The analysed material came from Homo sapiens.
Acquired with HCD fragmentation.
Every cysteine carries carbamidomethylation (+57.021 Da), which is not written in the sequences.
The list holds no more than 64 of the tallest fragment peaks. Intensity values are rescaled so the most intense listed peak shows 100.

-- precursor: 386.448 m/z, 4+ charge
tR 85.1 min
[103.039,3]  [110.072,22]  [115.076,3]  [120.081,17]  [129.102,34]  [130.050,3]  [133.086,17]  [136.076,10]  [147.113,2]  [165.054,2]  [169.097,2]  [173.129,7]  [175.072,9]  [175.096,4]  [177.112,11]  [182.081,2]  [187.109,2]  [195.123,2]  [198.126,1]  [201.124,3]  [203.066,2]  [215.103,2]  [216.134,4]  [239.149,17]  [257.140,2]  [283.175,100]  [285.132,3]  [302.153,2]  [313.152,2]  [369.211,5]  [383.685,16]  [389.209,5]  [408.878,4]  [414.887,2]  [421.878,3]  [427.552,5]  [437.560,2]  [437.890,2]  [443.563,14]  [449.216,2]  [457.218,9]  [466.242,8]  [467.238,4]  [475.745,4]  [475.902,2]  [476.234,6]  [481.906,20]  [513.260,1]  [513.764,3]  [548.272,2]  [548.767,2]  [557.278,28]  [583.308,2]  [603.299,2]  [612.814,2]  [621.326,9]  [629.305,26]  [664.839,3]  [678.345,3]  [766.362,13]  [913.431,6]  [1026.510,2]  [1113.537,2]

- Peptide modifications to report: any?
  No.

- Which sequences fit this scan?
  VDSKSLFHYRQY
How sure: 99%

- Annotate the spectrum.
  182.08,y1
466.24,y3
629.31,y4
766.36,y5
383.69,y5 2+
913.43,y6
457.22,y6 2+
1026.51,y7
513.76,y7 2+
557.28,y8 2+
621.33,y9 2+
664.84,y10 2+
443.56,y10 3+
481.91,y11 3+
215.10,b2
389.21,b7 2+
449.22,y3-NH3
548.27,y8-H2O 2+
548.77,y8-NH3 2+
612.81,y9-NH3 2+
187.11,a2
173.13,int(SL-CO)
175.07,int(DS-CO)
198.13,int(SK-H2O)
201.12,int(SL)
203.07,int(DS)
216.13,int(SK)
257.14,int(FH-CO)
285.13,int(FH)
110.07,Imm-H
120.08,Imm-F
136.08,Imm-Y